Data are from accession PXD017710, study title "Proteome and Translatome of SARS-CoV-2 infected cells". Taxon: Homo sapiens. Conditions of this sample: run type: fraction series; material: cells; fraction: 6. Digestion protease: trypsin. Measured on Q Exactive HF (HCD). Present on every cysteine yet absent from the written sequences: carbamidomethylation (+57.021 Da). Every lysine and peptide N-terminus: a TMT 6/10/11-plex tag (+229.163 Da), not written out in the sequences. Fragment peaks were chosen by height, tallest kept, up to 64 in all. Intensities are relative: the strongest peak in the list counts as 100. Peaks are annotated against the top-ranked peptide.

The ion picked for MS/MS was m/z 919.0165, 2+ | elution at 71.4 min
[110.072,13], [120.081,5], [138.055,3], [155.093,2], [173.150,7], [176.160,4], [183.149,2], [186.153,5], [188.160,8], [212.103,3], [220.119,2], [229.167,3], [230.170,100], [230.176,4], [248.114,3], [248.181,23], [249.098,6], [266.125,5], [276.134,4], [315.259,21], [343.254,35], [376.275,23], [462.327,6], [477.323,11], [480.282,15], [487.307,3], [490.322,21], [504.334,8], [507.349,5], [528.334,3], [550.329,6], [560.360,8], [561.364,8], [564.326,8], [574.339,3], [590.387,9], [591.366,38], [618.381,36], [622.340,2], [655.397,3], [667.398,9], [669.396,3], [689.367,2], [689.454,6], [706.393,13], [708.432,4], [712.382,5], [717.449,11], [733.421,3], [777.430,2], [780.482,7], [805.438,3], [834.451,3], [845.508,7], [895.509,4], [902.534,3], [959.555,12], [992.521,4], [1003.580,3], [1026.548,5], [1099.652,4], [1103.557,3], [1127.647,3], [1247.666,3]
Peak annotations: y1+ (376.28) | y2+ (477.32) | y3+ (591.37) | y4+ (706.39) | y5+ (777.43) | y6+ (834.45) | y8+ (992.52) | b1+ (343.25) | b2+ (490.32) | b3+ (618.38) | b4+ (717.45) | b5+ (845.51) | b6+ (902.53) | b7+ (1003.58) | y3-NH3+ (574.34) | y4-NH3+ (689.37) | y9-NH3+ (1103.56) | a1+ (315.26) | a2+ (462.33) | a3+ (590.39) | a4+ (689.45) | int(FQ) (276.13) | immonium F (120.08) | intact tag (230.17)
Proposed peptide: LFQVQGTGAN(deam)NTK
Est. probability: 99%
Mods: deamidation on N10
Chemical formula: C75[13C]8H135N19[15N]2O25
Precursor error: +2.0 ppm
Explained intensity: 62%
Species: Homo sapiens
Measured neutral mass: 1836.018 Da